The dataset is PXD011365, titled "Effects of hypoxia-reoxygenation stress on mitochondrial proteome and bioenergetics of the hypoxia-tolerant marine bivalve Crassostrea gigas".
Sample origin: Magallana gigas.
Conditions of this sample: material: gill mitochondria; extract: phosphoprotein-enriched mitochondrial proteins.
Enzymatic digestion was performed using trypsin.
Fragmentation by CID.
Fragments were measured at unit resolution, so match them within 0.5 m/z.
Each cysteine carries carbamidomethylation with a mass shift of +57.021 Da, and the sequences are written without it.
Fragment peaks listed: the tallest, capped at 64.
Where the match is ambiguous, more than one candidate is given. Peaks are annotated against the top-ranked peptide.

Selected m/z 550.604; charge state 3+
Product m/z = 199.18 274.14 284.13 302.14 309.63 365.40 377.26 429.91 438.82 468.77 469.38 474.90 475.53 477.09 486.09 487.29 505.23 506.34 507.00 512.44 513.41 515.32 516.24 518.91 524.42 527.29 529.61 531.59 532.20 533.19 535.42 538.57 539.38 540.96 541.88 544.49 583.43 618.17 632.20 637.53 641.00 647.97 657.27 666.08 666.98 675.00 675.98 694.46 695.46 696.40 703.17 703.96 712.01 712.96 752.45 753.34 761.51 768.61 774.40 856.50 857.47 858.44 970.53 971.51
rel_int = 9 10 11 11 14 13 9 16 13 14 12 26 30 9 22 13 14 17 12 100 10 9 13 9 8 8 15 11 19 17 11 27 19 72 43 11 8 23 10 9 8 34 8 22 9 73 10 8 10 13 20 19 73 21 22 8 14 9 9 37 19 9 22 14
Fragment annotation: 377.26 is y3+; 505.23 is y4+; 438.82 is y7++; 675.00 is y11++; 512.44 is y12+++; 302.14 is b2+; 774.40 is b6+; 637.53 is b10++; 752.45 is b12++; 284.13 is b2-H2O+; 527.29 is b4-NH3+; 274.14 is a2+; 618.17 is y10++ or y5+
Putative peptide: DWNKTEEEIKTEK
Certainty: 0.99
Modifications: none
Elemental formula: C71H112N18O27
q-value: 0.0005
Order taken from the database: N3-E6, E7-I9, T11-E12